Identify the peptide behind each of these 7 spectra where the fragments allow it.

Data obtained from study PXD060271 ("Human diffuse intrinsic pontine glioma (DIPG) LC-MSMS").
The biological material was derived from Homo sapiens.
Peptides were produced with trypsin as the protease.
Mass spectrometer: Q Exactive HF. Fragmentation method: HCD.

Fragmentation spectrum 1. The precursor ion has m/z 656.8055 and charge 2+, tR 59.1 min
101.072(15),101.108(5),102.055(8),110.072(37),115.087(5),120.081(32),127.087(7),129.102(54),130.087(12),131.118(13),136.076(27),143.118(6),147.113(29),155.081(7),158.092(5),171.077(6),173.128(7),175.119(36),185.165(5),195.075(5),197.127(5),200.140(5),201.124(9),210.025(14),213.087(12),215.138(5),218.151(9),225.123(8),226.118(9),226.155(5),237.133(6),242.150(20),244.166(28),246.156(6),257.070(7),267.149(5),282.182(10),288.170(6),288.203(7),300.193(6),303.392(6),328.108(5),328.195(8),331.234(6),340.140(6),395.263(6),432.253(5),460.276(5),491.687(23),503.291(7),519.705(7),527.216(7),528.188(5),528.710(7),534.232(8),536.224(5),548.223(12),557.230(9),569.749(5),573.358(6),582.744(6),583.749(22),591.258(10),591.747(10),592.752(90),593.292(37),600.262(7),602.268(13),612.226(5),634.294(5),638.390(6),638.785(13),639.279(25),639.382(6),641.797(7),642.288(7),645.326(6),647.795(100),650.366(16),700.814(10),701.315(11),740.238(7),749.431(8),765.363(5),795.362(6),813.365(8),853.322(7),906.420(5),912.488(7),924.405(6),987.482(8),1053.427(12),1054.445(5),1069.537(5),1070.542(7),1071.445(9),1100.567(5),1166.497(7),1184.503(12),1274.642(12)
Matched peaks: y_1 +K = 147.11 | y_2 +A = 218.15 | y_3 +L = 331.23 | y_4 +E = 460.28 | y_5 +L = 573.36 | y_7 +SD(k) = 813.37 | y_9 +EE = 1071.45 | y_9 2+ = 536.22 | y_10 2+ +Q = 600.26 | b_2 +LQ = 242.15 | b_6 = 740.24 | b_7 +L = 853.32 | b_10 +ELA = 1166.50 | y_1-H2O = 129.10 | y_1-NH3 = 130.09 | y_2-H2O = 200.14 | y_2-NH3 = 201.12 | y_7-H2O = 795.36 | y_8-H2O = 924.41 | y_9-NH3 = 1054.45 | y_10-H2O 2+ = 591.26 | y_10-NH3 2+ = 591.75 | b_2-NH3 = 225.12 | precursor-H2O 2+ = 647.80 | imm Q = 101.07 | imm K = 101.11 | imm E = 102.06
Sequence: LQEESDLELAK + a potassium ion in place of a proton (+37.956 Da) (site open), probability 0.90
Species: Homo sapiens

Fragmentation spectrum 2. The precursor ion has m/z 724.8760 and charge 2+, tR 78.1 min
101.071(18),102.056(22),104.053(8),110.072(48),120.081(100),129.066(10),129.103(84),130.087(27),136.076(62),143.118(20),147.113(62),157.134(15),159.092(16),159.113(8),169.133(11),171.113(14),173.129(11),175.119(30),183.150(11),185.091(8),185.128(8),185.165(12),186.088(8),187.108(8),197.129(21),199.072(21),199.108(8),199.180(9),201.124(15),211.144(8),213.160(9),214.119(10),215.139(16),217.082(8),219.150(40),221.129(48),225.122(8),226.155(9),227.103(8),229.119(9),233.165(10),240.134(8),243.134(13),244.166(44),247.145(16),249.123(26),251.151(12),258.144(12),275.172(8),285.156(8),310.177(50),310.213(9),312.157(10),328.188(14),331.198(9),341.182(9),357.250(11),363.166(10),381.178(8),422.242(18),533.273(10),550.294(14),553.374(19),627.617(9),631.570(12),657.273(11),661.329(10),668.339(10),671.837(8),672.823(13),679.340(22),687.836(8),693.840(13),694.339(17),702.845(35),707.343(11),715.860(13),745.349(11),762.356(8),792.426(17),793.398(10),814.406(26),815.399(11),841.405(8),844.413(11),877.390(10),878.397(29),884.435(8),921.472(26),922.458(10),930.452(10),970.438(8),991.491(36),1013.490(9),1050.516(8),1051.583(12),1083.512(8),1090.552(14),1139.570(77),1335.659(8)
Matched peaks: y_1 +K = 147.11 | y_2 +Y = 310.18 | y_6 = 745.35 | y_7 +V = 844.41 | y_8 +F = 991.49 | y_9 +V = 1090.55 | y_12 +GST = 1335.66 | y_12 2+ = 668.34 | b_2 +LG = 171.11 | b_3 +S = 258.14 | b_11 = 1139.57 | y_1-H2O = 129.10 | y_1-NH3 = 130.09 | b_3-H2O = 240.13 | b_4-H2O = 341.18 | a_2 = 143.12 | precursor-H2O 2+ = 715.86 | internal VAN = 285.16 | imm F = 120.08 | imm Y = 136.08
Sequence: LGSTVFVANLDYK with a sodium ion in place of a proton (+21.982 Da); the site is not settled, probability 0.90
Species: Homo sapiens

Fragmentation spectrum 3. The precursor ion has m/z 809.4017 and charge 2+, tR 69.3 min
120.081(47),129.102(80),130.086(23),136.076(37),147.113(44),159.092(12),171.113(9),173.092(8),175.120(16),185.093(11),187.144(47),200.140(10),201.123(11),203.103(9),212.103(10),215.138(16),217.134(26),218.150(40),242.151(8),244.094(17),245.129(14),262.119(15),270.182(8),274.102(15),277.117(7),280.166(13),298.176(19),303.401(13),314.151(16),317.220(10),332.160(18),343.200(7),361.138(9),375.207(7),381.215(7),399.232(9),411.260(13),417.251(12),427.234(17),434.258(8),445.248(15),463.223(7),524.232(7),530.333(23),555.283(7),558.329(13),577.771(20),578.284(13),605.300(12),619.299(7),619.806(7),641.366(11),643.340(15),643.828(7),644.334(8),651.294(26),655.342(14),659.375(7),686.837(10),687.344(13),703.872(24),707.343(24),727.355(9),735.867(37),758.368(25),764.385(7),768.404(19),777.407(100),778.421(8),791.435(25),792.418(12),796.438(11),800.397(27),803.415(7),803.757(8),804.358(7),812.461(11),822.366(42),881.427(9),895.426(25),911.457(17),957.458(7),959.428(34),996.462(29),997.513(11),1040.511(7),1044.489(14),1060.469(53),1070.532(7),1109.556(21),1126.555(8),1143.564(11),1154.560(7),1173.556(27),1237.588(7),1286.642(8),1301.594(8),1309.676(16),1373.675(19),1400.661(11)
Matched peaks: y_1 +K = 147.11 | y_2 +A = 218.15 | y_3 +V = 317.22 | y_6 +ENM(ox) = 707.34 | y_7 +N(deam) = 822.37 | y_8 +H = 959.43 | y_9 +T = 1060.47 | y_10 +L = 1173.56 | y_11 +L = 1286.64 | y_11 2+ = 643.83 | y_12 +S = 1373.68 | y_12 2+ = 687.34 | y_13 2+ +P = 735.87 | b_2 +FP = 245.13 | b_3 +S = 332.16 | b_4 +L = 445.25 | b_5 +L = 558.33 | b_6 +T = 659.38 | b_7 +H = 796.44 | b_8 +N(deam) = 911.46 | b_9 +E = 1040.51 | b_10 +N = 1154.56 | b_10 2+ = 577.77 | b_11 +M(ox) = 1301.59 | b_11 2+ = 651.29 | b_12 +V = 1400.66 | y_1-H2O = 129.10 | y_1-NH3 = 130.09 | y_2-H2O = 200.14 | y_2-NH3 = 201.12 | y_6-CH4SO = 643.34 | y_7-CH4SO = 758.37 | y_7-H2O = 804.36 | y_8-CH4SO = 895.43 | y_10-CH4SO = 1109.56 | y_10-H2O 2+ = 578.28 | y_12-CH4SO = 1309.68 | y_12-CH4SO 2+ = 655.34 | y_13-CH4SO 2+ = 703.87 | b_3-H2O = 314.15 | b_4-H2O = 427.23 | b_6-H2O = 641.37 | b_7-H2O = 778.42 | b_11-CH4SO = 1237.59 | b_13-H2O 2+ = 727.36 | a_2 = 217.13 | a_4 = 417.25 | a_5 = 530.33 | a_10 = 1126.56 | precursor-CH4SO 2+ = 777.41 | precursor-H2O 2+ = 800.40 | internal VA = 171.11 | internal PS = 185.09 | internal LT-CO = 187.14 | internal LT = 215.14 | internal EN = 244.09 | internal PSL-H2O = 280.17 | internal PSL = 298.18 | internal PSLL = 411.26 | imm F = 120.08 | y_11 2+ isotope = 644.33
Sequence: FPSLLTHN(deam)ENM(ox)VAK, probability 0.99
Mods: deamidation on N8 and oxidation on M11
Theoretical neutral mass: 1616.7868 Da
Species: Homo sapiens

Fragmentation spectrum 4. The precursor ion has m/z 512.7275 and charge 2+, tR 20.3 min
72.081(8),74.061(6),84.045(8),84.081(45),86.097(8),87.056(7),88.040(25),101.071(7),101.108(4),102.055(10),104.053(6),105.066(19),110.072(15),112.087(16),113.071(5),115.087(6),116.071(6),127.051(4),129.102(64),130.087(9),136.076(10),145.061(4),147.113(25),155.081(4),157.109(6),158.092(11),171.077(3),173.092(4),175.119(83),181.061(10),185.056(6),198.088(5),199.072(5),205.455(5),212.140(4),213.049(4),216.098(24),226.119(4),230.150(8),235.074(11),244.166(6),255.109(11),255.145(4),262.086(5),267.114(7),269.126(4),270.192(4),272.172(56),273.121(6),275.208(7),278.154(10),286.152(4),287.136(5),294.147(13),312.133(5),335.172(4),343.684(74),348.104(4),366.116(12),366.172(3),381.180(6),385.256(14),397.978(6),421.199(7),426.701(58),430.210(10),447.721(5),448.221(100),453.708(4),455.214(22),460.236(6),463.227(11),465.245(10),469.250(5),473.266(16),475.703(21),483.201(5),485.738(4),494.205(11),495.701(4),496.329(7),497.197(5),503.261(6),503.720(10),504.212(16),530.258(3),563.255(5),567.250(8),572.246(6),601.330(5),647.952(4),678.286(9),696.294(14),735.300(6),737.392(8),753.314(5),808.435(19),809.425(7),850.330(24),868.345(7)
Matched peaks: y_1 +R = 175.12 | y_4 +NYD = 567.25 | y_5 +E = 696.29 | y_6 2+ +R = 426.70 | b_4 = 572.25 | b_5 +Y = 735.30 | b_6 +D = 850.33 | y_1-H2O = 157.11 | y_1-NH3 = 158.09 | y_2-NH3 = 273.12 | y_5-H2O = 678.29 | b_2-NH3 = 312.13 | a_1 = 145.06 | precursor-H2O 2+ = 503.72 | precursor-NH3 2+ = 504.21 | internal RENY = 563.26 | imm E-H2O = 84.05 | imm N = 87.06 | imm D = 88.04 | imm E = 102.06 | imm R-NH3 = 112.09 | imm Y = 136.08
Sequence: D(cam)RENYDR, probability 0.55 or (cam)-DRENYDR, probability 0.10 or another sequence or form, probability 0.35

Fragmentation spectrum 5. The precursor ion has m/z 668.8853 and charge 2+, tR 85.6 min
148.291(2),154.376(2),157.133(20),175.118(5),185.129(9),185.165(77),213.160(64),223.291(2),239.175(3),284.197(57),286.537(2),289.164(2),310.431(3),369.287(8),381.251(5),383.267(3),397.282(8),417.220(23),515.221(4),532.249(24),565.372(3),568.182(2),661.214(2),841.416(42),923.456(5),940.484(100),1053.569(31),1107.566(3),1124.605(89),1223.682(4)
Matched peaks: y_1 +R = 175.12 | y_2 +N = 289.16 | y_3 +Q = 417.22 | y_4 +D = 532.25 | y_7 +D(-h2o)VI = 841.42 | y_8 +V = 940.48 | y_9 +I = 1053.57 | y_10 +A = 1124.61 | y_11 +V = 1223.68 | b_2 +LV = 213.16 | b_3 +A = 284.20 | b_4 +I = 397.28 | y_4-NH3 = 515.22 | y_8-NH3 = 923.46 | a_2 = 185.17 | a_4 = 369.29 | internal AI-CO = 157.13 | internal AI = 185.13 | internal VAIV = 383.27
Sequence: LVAIVD(-h2o)VIDQNR, probability 0.85 or another sequence or form, probability 0.15
Mods: dehydration on D6
Theoretical neutral mass: 1335.7510 Da
Species: Homo sapiens

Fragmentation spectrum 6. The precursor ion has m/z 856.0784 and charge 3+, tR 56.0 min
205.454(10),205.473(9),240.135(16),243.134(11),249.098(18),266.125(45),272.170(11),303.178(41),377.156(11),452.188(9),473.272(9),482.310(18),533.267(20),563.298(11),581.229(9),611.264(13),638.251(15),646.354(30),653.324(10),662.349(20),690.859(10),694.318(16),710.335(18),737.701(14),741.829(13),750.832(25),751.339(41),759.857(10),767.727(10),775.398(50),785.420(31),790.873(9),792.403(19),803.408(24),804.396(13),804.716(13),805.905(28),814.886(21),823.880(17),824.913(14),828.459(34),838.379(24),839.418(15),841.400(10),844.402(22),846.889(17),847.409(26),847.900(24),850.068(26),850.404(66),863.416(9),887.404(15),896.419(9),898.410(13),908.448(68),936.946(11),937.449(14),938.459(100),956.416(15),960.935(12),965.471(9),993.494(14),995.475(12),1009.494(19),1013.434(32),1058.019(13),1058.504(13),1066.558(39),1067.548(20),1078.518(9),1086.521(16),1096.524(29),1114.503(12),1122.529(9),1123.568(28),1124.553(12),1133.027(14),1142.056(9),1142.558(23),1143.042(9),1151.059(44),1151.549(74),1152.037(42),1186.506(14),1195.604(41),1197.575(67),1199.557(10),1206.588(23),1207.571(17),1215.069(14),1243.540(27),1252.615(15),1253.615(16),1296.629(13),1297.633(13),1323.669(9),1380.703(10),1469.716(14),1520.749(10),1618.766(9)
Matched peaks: y_2 +QR = 303.18 | y_4 +TE = 533.27 | y_5 +I = 646.35 | y_6 +E = 775.40 | y_7 +Y = 938.46 | y_8 +K = 1066.56 | y_9 +E(cam) = 1252.62 | y_10 +K = 1380.70 | y_10 2+ = 690.86 | y_12 2+ +TE = 805.91 | y_13 2+ +D = 863.42 | y_14 2+ +F = 936.95 | y_15 2+ +I = 993.49 | y_16 2+ +E = 1058.02 | y_17 2+ +G = 1086.52 | y_18 2+ +E = 1151.06 | y_19 2+ +Q = 1215.07 | b_2 +HQ = 266.13 | b_4 +EG = 452.19 | b_5 +E = 581.23 | b_6 +I = 694.32 | b_7 +F = 841.40 | b_8 +D = 956.42 | b_10 +TE = 1186.51 | b_12 2+ +KE(cam) = 750.83 | b_13 2+ +K = 814.89 | b_14 2+ +Y = 896.42 | b_15 2+ +E = 960.94 | y_18-H2O 2+ = 1142.06 | y_19-NH3 2+ = 1206.59 | b_2-NH3 = 249.10 | b_3-H2O = 377.16 | b_12-H2O 2+ = 741.83 | b_14-H2O 2+ = 887.40 | precursor-H2O 3+ = 850.07 | precursor-NH3 3+ = 850.40 | b_12 2+ isotope = 751.34 | y_14 2+ isotope = 937.45 | y_18-H2O 2+ isotope = 1142.56 | y_9 isotope = 1253.62
Sequence: HQEGEIFDTEKE(cam)KYEITEQR, probability 0.40 or HQEGEIFDTEK(cam)EKYEITEQR, probability 0.25 or another sequence or form, probability 0.35

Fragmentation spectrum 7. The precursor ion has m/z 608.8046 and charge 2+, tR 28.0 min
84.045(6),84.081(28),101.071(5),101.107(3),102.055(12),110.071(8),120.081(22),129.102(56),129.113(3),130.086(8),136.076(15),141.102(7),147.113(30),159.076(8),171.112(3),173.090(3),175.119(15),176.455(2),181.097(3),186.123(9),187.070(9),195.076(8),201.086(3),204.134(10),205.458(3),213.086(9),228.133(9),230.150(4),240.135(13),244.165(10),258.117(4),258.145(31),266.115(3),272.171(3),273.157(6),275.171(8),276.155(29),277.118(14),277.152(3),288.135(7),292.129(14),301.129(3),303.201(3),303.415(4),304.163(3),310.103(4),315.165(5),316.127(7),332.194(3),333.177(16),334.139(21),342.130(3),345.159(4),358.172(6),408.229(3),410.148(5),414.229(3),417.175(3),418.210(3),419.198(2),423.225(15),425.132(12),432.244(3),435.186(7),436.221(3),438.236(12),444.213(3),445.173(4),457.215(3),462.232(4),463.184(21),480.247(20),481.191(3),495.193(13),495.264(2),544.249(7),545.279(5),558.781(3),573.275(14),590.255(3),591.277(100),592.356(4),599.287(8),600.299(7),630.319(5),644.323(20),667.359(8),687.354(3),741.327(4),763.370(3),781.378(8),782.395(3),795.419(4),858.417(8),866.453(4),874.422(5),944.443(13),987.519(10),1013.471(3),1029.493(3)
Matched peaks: y_1 +K = 147.11 | y_2 +G = 204.13 | y_3 +V = 303.20 | y_4 +E = 432.24 | y_6 +PD = 644.32 | y_7 +H = 781.38 | y_8 +Y = 944.44 | b_2 +(cam)-SK = 273.16 | b_3 +Y = 436.22 | b_4 +H = 573.28 | b_8 = 1013.47 | y_1-H2O = 129.10 | y_1-NH3 = 130.09 | y_2-H2O = 186.12 | y_4-H2O = 414.23 | y_7-H2O = 763.37 | b_3-H2O = 418.21 | a_3 = 408.23 | a_4 = 545.28 | imm E-H2O = 84.05 | imm K-NH3 = 84.08 | imm K = 101.11 | imm E = 102.06 | imm H = 110.07 | imm Y = 136.08
Sequence: (cam)-SKYHPDEVGK, probability 0.50 or SK(cam)YHPDEVGK, probability 0.20 or another sequence or form, probability 0.30